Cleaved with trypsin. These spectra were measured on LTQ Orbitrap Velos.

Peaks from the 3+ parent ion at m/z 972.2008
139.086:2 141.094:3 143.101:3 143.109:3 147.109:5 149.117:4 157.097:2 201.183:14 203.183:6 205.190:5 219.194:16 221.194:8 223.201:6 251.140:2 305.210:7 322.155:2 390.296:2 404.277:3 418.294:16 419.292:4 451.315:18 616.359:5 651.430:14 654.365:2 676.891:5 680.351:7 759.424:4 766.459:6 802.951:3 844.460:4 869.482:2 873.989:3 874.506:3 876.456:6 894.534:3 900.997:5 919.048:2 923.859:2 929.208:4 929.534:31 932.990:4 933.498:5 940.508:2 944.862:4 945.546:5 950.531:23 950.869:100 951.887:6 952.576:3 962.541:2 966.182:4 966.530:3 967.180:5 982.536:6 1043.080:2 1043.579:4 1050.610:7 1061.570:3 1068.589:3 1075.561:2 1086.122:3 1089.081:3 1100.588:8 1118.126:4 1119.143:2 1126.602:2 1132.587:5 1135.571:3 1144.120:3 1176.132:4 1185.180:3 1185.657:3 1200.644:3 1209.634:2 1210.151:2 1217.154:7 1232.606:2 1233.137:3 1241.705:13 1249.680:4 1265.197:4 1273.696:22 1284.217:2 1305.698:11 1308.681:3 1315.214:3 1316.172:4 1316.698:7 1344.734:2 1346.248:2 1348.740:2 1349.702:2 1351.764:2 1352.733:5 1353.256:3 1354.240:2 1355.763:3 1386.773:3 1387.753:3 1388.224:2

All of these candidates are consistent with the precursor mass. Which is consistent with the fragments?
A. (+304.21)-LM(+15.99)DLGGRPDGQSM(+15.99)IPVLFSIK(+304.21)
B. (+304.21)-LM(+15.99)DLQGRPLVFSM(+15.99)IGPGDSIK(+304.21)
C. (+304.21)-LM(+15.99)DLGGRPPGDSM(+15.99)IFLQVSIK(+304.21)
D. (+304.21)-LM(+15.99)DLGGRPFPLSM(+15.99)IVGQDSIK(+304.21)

Result: D, (+304.21)-LM(+15.99)DLGGRPFPLSM(+15.99)IVGQDSIK(+304.21). b and y ions that find a matching peak: 7 for A, 8 for B, 7 for C and 16 for D.

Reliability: very high
Labelled peaks: 950.869 p-64^3, 451.315 y(1), 418.294 b(1), 651.430 y(3), 680.351 b(3), 1050.610 y(7), 305.210 tag ion, 982.536 b(15)^2, 766.459 y(4), 876.456 b(13)^2, 616.359 b(3)-64, 1132.587 b(18)^2, 933.498 b(14)^2 M+1, 1118.126 y(18)^2, 932.990 b(14)^2, 759.424 b(11)^2, 966.182 p-18^3, 1086.122 y(18)-64^2, 802.951 b(12)^2, 1061.570 y(17)^2, 966.530 p-17^3, 1387.753 b(10)-17, 894.534 y(5), 1386.773 b(10)-18, 654.365 b(9)^2, 390.296 a(1), 869.482 y(13)-17^2